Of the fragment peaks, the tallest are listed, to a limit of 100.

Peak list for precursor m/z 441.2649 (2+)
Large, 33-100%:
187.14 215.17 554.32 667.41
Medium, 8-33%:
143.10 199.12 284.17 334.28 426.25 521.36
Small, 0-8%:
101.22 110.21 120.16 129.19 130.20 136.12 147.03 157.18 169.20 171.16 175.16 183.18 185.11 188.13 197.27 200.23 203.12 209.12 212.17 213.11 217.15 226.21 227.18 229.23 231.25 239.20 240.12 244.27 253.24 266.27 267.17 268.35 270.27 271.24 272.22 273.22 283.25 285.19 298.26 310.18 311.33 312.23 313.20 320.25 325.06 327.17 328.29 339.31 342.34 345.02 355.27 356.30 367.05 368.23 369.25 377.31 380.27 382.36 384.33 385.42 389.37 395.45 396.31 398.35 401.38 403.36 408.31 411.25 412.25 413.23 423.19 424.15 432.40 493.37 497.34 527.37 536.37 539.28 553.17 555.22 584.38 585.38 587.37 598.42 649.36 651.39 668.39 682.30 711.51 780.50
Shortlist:
* TLLGAAAHK 99%
Precursor mass error: +2.5 ppm
Bond coverage: 8 of 8
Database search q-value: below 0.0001
Measured neutral mass: 880.515 Da
Fragment annotation: a2+ at 187.14 | y7+ at 667.41 | b2+ at 215.17 | y6+ at 554.32 | y2+ at 284.17 | y7++ at 334.28 | y4+ at 426.25 | b3+ at 328.29 | y5+ at 497.34 | y3+ at 355.27 | y7+ M+1 at 668.39 | y1+ at 147.03 | b3-H2O+ at 310.18 | b7+ at 598.42 | y8+ at 780.50 | b6+ at 527.37 | y6+ M+1 at 555.22

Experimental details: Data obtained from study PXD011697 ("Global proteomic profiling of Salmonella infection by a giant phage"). Sample: Salmonella phage SPN3US. Sample conditions: material: cells; medium: M9CA medium with glucose. The digest was prepared with trypsin. MS/MS acquired on Orbitrap Fusion Lumos. MS2 resolution: low (0.5 m/z tolerance).